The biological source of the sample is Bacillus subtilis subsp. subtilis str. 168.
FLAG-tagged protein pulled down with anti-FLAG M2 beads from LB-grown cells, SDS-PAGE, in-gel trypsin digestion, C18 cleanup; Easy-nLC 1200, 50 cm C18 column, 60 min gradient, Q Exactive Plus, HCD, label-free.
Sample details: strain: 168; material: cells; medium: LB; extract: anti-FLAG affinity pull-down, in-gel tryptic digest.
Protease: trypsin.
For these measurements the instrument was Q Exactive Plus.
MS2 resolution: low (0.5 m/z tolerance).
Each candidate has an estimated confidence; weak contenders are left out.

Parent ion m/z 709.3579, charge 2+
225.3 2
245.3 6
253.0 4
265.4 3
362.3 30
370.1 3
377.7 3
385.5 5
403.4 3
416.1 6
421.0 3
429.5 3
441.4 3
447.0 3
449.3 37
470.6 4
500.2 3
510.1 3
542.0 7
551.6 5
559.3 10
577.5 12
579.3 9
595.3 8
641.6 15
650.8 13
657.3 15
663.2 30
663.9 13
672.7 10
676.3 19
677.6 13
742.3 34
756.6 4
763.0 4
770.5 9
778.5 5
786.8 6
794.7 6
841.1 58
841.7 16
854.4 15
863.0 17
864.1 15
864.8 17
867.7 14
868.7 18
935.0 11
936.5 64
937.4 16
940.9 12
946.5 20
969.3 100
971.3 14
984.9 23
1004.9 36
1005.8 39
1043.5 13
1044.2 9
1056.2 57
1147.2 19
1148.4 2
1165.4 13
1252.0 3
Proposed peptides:
#1 (+26.02)-LLYYYVQSPM(+15.99)V: strong, 90%
Monoisotopic mass: 1416.6999 Da; Precursor mass error: +0.9 ppm; Explained intensity: 32%; Bond coverage: 6 of 10; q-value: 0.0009; From protein: Putative aminopeptidase YhfE (yhfE, O07603); Residues: 336-346; Taxon: Bacillus subtilis; Neutral mass: 1416.701 Da; Residues whose order the peaks leave open: L1-L2, V6-Q7, P9-V11
Peak annotations: a2 225.3 | b2 253.0 | y3 362.3 | b3 416.1 | y4 449.3 | y5-H2O 559.3 | b4 579.3 | y6 676.3 | b5 742.3 | b7 969.3 | b8 1056.2 | y9 1165.4